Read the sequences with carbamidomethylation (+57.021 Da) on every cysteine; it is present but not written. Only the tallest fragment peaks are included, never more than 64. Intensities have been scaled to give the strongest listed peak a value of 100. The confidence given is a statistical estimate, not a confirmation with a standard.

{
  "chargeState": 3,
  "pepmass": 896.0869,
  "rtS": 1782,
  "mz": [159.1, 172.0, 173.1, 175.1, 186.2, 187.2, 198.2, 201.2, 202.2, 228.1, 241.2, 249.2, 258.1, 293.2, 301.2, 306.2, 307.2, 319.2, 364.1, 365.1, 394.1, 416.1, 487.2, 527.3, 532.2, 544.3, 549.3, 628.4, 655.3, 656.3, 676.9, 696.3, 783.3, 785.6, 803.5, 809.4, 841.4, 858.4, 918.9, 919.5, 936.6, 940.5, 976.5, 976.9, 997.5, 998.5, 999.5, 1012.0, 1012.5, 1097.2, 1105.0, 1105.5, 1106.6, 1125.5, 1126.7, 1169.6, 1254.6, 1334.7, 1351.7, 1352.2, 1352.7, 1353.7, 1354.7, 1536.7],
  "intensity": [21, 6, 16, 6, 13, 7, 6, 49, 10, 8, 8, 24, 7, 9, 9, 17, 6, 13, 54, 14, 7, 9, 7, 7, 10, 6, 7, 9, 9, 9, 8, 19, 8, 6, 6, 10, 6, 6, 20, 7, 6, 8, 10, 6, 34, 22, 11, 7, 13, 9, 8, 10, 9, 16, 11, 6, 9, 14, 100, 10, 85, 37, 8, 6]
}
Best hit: AEYIWADGNEGKPEKGMIFNEMR selected as M+1
Conf.: 99%
Mods: none; Molecular formula: C118H177N31O37S2; Calculated monoisotopic mass: 2684.2363 Da; Matched intensity: 52%; Cleavages seen: 17 of 22; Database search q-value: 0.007; Precursor neutral mass: 2685.239 Da (M+1 peak); Stretches of unproven order: A1-E2, G8-E10, G11-K12, N20-E21
Matched peaks: 159.1 (imm W); 173.1 (a2); 175.1 (y1); 201.2 (b2); 306.2 (y2); 364.1 (b3); 365.1 (b3 isotope); 532.2 (y4-NH3); 549.3 (y4); 696.3 (y5); 809.4 (y6); 918.9 (y16++); 940.5 (y7); 976.5 (y17++); 997.5 (y8); 998.5 (y8 isotope); 1012.0 (y18++); 1105.0 (y19++); 1125.5 (y9); 1126.7 (y9 isotope); 1254.6 (y10); 1334.7 (b12 or y11-NH3); 1351.7 (y11); 1536.7 (y13)

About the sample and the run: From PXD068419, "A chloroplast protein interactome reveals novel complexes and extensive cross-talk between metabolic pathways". Sample origin: Chlamydomonas reinhardtii. Recorded for this sample: material: cells; genotype: expressing Venus-3xFLAG-tagged chloroplast protein; treatment: anti-FLAG affinity purification; medium: TP medium, air bubbling, 150 umol photons m-2 s-1 light; extract: FLAG pull-down eluate, in-gel tryptic digest. Digestion of the proteins employed trypsin. Source instrument: Orbitrap Fusion Lumos. Fragment masses are of low resolution, good to about 0.5 m/z.